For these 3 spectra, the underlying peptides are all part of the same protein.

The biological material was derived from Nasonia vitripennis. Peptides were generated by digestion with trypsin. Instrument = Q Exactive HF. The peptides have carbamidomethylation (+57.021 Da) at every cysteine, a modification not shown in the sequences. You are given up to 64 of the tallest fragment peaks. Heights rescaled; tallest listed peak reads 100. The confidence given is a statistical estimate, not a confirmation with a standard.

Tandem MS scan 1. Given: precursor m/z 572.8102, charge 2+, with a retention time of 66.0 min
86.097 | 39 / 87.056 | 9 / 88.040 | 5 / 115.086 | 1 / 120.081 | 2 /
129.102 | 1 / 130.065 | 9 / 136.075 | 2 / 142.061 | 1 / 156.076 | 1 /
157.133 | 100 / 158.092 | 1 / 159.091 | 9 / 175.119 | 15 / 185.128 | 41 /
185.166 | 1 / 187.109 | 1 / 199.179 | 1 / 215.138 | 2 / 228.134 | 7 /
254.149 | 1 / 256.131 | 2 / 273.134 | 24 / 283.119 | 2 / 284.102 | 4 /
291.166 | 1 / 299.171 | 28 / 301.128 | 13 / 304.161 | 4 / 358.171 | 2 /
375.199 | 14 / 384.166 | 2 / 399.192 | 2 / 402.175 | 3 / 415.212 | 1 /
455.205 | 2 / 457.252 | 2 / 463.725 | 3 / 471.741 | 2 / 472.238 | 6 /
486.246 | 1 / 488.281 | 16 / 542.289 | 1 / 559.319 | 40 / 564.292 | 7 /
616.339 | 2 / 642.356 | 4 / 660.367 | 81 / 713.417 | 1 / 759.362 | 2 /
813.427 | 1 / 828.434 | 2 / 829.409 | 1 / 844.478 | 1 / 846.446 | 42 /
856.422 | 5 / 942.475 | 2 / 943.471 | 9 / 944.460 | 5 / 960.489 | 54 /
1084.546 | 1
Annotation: {"y1 +R": 175.12, "y2 +E": 304.16, "y3 +A": 375.20, "y4 +L": 488.28, "y5 +A": 559.32, "y6 +T": 660.37, "y7 +W": 846.45, "y8 +N": 960.49, "b2 +AI": 185.13, "b3 +N": 299.17, "y1-NH3": 158.09, "y3-NH3": 358.17, "y5-NH3": 542.29, "y6-H2O": 642.36, "y7-H2O": 828.43, "y7-NH3^2+": 415.21, "y8-H2O": 942.48, "y8-H2O^2+": 471.74, "y8-NH3^2+": 472.24, "a2": 157.13, "precursor-NH3^2+": 564.29, "int. IN": 228.13, "int. NW-CO": 273.13, "int. NW": 301.13, "int. NWT-H2O": 384.17, "int. NWT": 402.18, "imm L/I": 86.10, "imm N": 87.06, "imm W": 159.09}
What it could be:
1. AINWTALAER - 0.99

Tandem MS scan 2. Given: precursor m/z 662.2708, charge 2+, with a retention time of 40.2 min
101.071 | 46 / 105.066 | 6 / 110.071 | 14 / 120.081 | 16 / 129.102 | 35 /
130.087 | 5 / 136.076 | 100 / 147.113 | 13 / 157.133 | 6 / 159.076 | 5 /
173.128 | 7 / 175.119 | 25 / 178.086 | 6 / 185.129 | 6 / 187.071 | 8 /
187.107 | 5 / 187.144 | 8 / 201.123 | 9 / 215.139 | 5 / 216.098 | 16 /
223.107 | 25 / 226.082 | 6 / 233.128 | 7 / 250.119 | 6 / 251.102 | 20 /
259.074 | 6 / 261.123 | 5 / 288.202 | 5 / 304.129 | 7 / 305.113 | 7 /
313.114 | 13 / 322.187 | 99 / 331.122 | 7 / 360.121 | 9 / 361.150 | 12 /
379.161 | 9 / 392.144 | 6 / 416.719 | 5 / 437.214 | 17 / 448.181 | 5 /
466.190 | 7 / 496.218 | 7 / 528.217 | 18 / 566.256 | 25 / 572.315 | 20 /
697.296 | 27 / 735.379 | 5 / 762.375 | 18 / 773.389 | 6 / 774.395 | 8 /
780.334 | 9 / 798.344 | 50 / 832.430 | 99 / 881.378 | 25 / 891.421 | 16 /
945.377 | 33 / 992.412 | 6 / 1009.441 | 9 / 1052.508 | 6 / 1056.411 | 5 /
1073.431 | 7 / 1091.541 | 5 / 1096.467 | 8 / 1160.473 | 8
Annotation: {"y1 +R": 175.12, "y2 +F": 322.19, "y3 +D": 437.21, "y4 +E": 566.26, "y5 +M": 697.30, "y6 +T": 798.34, "y7 +M[Oxidation]": 945.38, "y8 +Q": 1073.43, "y9 +S": 1160.47, "b2 +YS": 251.10, "b3 +Q": 379.16, "y6-H2O": 780.33, "y7-CH4SO": 881.38, "y8-CH4SO": 1009.44, "y8-NH3": 1056.41, "y8-H2O^2+": 528.22, "y9-CH4SO": 1096.47, "b3-H2O": 361.15, "a2": 223.11, "int. SQ": 216.10, "int. EDF": 392.14, "imm Q": 101.07, "imm F": 120.08, "imm Y": 136.08}
What it could be:
1. YSQM[Oxidation]TMEDFR - 0.99

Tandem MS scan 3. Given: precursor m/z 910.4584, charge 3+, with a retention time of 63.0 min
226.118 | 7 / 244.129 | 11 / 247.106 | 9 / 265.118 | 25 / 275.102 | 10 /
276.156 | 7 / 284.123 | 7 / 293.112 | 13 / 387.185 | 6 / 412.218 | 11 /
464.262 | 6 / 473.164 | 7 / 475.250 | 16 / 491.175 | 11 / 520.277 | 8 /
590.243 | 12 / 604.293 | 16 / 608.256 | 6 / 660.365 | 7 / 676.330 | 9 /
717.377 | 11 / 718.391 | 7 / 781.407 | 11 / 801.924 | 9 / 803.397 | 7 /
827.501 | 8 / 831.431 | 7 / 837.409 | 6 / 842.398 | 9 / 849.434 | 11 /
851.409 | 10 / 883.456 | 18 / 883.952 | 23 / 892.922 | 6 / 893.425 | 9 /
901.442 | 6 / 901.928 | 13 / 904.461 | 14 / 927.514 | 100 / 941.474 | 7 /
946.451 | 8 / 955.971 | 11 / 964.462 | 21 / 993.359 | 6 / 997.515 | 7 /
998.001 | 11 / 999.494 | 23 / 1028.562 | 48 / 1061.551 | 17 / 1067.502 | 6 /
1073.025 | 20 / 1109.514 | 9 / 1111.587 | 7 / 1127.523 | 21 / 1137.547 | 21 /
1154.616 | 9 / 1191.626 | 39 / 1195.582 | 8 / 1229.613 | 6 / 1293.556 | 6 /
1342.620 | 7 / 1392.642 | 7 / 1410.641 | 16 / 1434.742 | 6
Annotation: {"y2 +EK": 276.16, "y4 +AQ": 475.25, "y5 +E": 604.29, "y6 +I": 717.38, "y8 +PL": 927.51, "y8^2+": 464.26, "y9 +T": 1028.56, "y10 +Y": 1191.63, "y11^2+ +K": 660.37, "y12 +D": 1434.74, "y14^2+ +PA": 801.92, "y15^2+ +Y": 883.46, "y17^2+ +ID": 997.52, "y18^2+ +K": 1061.55, "y20^2+ +SV": 1154.62, "b2 +EY": 293.11, "b5 +ESV": 608.26, "b7 +KI": 849.43, "b8 +D": 964.46, "b9 +Y": 1127.52, "b12 +PAD": 1410.64, "b14^2+ +KY": 851.41, "b15^2+ +T": 901.93, "y3-NH3": 387.19, "b2-H2O": 275.10, "b4-H2O": 491.18, "b5-H2O": 590.24, "b7-H2O": 831.43, "b8-H2O": 946.45, "b9-H2O": 1109.51, "b12-H2O": 1392.64, "b14-H2O^2+": 842.40, "b15-H2O^2+": 892.92, "b15-NH3^2+": 893.43, "b17-H2O^2+": 998.00, "a2": 265.12, "precursor-H2O^3+": 904.46, "int. DK": 244.13, "int. PAD": 284.12, "int. PADK": 412.22, "int. KIDY": 520.28, "int. PADKYT": 676.33, "y15^2+ isotope": 883.95}
What it could be:
1. EYESVKIDYPADKYTPLIEAQEK - 0.99

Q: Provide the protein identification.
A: ATP synthase subunit d, mitochondrial (100120253, A0A7M6UVL4).

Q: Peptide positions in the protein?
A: AINWTALAER (9-18), EYESVKIDYPADKYTPLIEAQEK (72-94), YSQMTMEDFR (127-136).

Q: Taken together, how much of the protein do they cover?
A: 43 of 173 amino acid residues (25%).